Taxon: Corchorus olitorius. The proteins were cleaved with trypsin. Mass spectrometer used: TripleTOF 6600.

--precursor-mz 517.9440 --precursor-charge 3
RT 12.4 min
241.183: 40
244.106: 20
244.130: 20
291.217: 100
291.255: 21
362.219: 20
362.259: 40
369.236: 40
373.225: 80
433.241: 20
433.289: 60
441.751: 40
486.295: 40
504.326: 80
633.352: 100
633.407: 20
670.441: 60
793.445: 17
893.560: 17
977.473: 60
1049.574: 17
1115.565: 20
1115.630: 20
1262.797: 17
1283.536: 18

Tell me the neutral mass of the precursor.
The value is 1550.810 Da, the product of (m/z − 1.00728) and 3.

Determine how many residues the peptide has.
A total of 13 residues.

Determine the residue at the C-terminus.
Residue: lysine (K).

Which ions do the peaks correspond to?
[(291.22, "y1"), (362.26, "y2"), (373.23, "b2"), (433.29, "y3"), (486.30, "b3"), (504.33, "y4"), (633.35, "b4"), (977.47, "b8"), (1115.63, "y11-CH4SO")]

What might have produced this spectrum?
1. (+144.10)-LDLM(+15.99)ATDGAAAAK(+144.10)	0.99

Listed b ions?
b2, b3, b4 and b8.

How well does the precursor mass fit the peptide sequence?
Against the calculated m/z of 517.9479, the error is -7.5 ppm.